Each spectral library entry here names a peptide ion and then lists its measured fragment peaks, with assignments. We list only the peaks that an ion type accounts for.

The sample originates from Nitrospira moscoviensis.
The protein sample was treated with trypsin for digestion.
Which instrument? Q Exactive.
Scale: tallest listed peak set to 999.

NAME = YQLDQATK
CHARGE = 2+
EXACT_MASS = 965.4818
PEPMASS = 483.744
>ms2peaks
84.081 -> 604 K-NH3 immonium;
86.097 -> 176 L/I immonium;
101.071 -> 52 Q immonium;
101.107 -> 58 K immonium;
129.102 -> 406 y1-H2O;
130.086 -> 83 y1-NH3;
136.075 -> 999 Y immonium;
147.112 -> 123 y1;
248.158 -> 82 y2;
275.102 -> 44 b2-NH3;
292.127 -> 100 b2;
319.197 -> 47 y3;
357.173 -> 67 int QLD;
393.208 -> 46 y7-H2O^2;
447.253 -> 60 y4;
562.279 -> 42 y5;
648.290 -> 104 b5;
675.364 -> 134 y6;
786.390 -> 72 y7-NH3
Confidence: 99%

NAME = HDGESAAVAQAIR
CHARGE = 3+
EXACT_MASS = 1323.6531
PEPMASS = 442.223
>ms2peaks
102.055 -> 114 E immonium;
110.071 -> 490 H immonium;
143.117 -> 183 int AV-CO;
158.091 -> 110 y1-NH3;
171.112 -> 130 int AV;
175.118 -> 448 y1;
200.101 -> 215 int AQ;
253.092 -> 235 b2;
271.138 -> 150 int AQA;
342.210 -> 114 y3-NH3;
359.237 -> 335 y3;
419.682 -> 100 b9^2;
439.155 -> 120 b4;
470.273 -> 158 y4-NH3;
487.296 -> 498 y4;
508.178 -> 172 b5-H2O;
526.183 -> 141 b5;
558.333 -> 999 y5;
579.209 -> 200 b6-H2O;
597.222 -> 446 b6;
640.260 -> 120 a7;
657.401 -> 272 y6;
668.259 -> 701 b7
Confidence: 99%

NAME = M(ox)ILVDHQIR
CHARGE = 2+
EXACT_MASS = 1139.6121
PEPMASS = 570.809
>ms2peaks
86.097 -> 561 L/I immonium;
101.071 -> 72 Q immonium;
110.071 -> 236 H immonium;
175.118 -> 237 y1;
197.127 -> 105 b2-CH4SO;
233.131 -> 999 a2;
261.126 -> 295 b2;
310.211 -> 130 b3-CH4SO;
374.209 -> 146 b3;
416.260 -> 98 y3;
440.753 -> 143 y7^2;
553.319 -> 581 y4;
668.344 -> 346 y5;
767.413 -> 333 y6;
880.495 -> 437 y7
Confidence: 99%